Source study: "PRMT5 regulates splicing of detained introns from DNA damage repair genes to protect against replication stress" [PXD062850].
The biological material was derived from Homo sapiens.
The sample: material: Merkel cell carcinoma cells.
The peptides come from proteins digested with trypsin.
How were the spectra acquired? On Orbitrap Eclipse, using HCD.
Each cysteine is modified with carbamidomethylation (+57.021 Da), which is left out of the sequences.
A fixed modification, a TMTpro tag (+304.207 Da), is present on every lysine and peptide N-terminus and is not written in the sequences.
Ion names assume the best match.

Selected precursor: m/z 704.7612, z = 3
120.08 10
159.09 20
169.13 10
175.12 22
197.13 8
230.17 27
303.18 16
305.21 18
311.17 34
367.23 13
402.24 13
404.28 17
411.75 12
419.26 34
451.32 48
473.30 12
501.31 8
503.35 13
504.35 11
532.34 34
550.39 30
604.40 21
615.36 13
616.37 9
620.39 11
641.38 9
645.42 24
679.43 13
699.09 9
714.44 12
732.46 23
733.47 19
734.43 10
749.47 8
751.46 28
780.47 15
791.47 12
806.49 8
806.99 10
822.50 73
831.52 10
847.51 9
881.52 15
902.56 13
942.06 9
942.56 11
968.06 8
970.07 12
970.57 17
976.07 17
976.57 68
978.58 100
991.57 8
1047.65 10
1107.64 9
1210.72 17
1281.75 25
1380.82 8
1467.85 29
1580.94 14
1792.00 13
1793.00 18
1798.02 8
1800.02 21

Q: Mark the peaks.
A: y1 (175.12) | y3 (303.18) | y4 (402.24) | y5 (501.31) | y6 (615.36) | y7 (1047.65) | y8 (1210.72) | y9 (1281.75) | y9²⁺ (641.38) | y10 (1380.82) | y11 (1467.85) | y11²⁺ (734.43) | y12 (1580.94) | y13²⁺ (847.51) | b1 (419.26) | b2 (532.34) | b3 (645.42) | b4 (732.46) | b5 (831.52) | b6 (902.56) | b8²⁺ (749.47) | b9²⁺ (806.49) | b4-H2O (714.44) | a2 (504.35) | prec-NH3³⁺ (699.09) | tag ion (305.21) | b9²⁺ iso1 (806.99)

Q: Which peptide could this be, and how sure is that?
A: NLLSVAYKNVVGAR
Est. probability: 99%